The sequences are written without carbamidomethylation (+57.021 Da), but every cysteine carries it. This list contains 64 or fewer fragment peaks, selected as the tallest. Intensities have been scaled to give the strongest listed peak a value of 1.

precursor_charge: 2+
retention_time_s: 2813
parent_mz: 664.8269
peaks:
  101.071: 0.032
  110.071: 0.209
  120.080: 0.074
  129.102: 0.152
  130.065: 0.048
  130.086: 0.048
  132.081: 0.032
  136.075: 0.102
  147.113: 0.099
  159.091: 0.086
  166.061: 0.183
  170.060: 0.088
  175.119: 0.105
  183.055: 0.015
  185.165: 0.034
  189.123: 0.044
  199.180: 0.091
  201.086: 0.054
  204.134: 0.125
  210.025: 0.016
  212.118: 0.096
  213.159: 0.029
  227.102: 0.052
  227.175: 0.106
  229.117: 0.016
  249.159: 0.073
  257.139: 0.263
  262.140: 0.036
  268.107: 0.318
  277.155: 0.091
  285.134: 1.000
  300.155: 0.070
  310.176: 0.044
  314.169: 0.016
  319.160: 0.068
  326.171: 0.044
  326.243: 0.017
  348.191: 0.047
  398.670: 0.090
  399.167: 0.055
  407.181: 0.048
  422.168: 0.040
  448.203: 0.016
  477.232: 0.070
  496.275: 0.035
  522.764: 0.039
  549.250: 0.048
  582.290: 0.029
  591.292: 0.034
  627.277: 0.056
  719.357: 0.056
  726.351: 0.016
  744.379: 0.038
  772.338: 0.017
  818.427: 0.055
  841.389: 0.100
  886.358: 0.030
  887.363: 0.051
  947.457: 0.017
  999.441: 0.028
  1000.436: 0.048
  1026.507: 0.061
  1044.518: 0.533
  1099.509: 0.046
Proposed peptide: FHPEVGLTEN(+0.98)GK
Confidence in the match: 99%
Modifications: deamidation on N10
Monoisotopic mass: 1327.6408 Da
Error: -1.2 ppm
Backbone bonds with an ion: 9 of 11
Measured neutral mass: 1327.639 Da
Ions assigned:
y1 147.113
y2 204.134
y3 319.160
y4 448.203
y5 549.250
y7 719.357
y8 818.427
y10 1044.518
y10^2 522.764
y11^2 591.292
b2 285.134
y1-H2O 129.102
y1-NH3 130.086
y10-H2O 1026.507
y11-H2O^2 582.290
a2 257.139
internal-PE 227.102
internal-EV 229.117
internal-PEV 326.171
internal-PEVGL 496.275
imm. H 110.071
imm. F 120.080

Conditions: Species sampled: Homo sapiens. Conditions of this sample: strain: K562; treatment: none (nuclear proteome); extract: nuclear extract, FASP digest; method: label-free, SAX fractionation; fraction: SAX pH 6. For these spectra the fragmentation method was HCD.